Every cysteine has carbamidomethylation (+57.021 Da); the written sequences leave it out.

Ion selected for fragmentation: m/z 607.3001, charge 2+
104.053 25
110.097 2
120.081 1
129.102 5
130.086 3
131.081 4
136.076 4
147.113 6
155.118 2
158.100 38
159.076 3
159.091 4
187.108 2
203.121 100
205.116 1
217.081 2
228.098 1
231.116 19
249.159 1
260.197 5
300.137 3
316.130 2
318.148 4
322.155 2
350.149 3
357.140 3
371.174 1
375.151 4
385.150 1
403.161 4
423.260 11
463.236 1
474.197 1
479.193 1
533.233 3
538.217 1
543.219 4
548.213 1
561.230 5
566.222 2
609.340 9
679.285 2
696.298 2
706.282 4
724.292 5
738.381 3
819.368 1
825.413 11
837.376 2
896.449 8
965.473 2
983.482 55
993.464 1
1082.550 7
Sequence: MVSASEWYLK
Confidence in the match: 99%
Close rivals: none found
Calculated mass: 1212.5849 Da
Precursor error: +0.6 ppm
Share of listed intensity explained: 80%
Bond coverage: 9 of 9
Protein's organism: Homo sapiens
Measured neutral mass: 1212.586 Da
Stretches of unproven order: none
Peaks accounted for:
104.053 25 [immonium M]
110.097 2 [?]
120.081 1 [?]
129.102 5 [y1-H2O]
130.086 3 [y1-NH3]
131.081 4 [internal SA-CO]
136.076 4 [immonium Y]
147.113 6 [y1]
155.118 2 [?]
158.100 38 [?]
159.076 3 [internal SA]
159.091 4 [immonium W]
187.108 2 [internal VS]
203.121 100 [a2]
205.116 1 [?]
217.081 2 [internal SE]
228.098 1 [?]
231.116 19 [b2]
249.159 1 [?]
260.197 5 [y2]
300.137 3 [b3-H2O]
316.130 2 [internal EW]
318.148 4 [b3]
322.155 2 [internal WY-CO]
350.149 3 [internal WY]
357.140 3 [?]
371.174 1 [b4-H2O]
375.151 4 [internal SASE]
385.150 1 [internal SEW-H2O]
403.161 4 [internal SEW]
423.260 11 [y3]
463.236 1 [internal WYL]
474.197 1 [internal ASEW]
479.193 1 [internal EWY]
533.233 3 [?]
538.217 1 [?]
543.219 4 [?]
548.213 1 [?]
561.230 5 [?]
566.222 2 [internal SEWY]
609.340 9 [y4]
679.285 2 [?]
696.298 2 [?]
706.282 4 [?]
724.292 5 [?]
738.381 3 [y5]
819.368 1 [?]
825.413 11 [y6]
837.376 2 [?]
896.449 8 [y7]
965.473 2 [y8-H2O]
983.482 55 [y8]
993.464 1 [?]
1082.550 7 [y9]

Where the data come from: The material is from Homo sapiens. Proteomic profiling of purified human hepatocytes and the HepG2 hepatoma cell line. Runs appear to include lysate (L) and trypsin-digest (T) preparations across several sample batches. The sample: method: Q Exactive, LC-MS/MS. The peptide ions were fragmented by HCD.